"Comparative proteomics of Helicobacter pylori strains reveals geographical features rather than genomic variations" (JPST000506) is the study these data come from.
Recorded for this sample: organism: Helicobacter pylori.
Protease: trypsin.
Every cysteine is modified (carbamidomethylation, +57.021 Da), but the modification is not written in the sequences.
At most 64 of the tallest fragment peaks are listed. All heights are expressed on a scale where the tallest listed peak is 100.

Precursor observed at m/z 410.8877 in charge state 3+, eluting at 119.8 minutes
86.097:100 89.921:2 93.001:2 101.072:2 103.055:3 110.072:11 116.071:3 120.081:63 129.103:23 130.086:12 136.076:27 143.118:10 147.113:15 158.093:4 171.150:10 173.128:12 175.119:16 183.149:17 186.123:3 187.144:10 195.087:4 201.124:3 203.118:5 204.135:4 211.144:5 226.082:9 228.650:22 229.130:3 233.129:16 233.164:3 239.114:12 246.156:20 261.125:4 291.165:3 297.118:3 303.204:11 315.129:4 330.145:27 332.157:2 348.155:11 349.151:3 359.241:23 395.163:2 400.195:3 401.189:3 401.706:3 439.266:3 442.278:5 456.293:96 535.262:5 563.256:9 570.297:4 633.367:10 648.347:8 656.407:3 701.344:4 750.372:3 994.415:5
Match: ENAPYSLPIAR (prob. 0.99)
Formula: C55H87N15O17; Neutral mass: 1229.641 Da; Order not shown by the fragments: E1-A3, P4-Y5, S6-L7
Labelled peaks:
y1	175.119
y2	246.156
y3	359.241
y4	456.293
y4^2	228.650
y6	656.407
b3	315.129
y1-NH3	158.093
y2-NH3	229.130
y4-NH3	439.266
b2-H2O	226.082
b3-H2O	297.118
internal-SL-CO	173.128
internal-LP-CO	183.149
internal-SL	201.124
internal-LP	211.144
internal-PY-CO	233.129
internal-PY	261.125
internal-PYS-H2O	330.145
internal-PYS	348.155
immonium L/I	86.097
immonium Y	136.076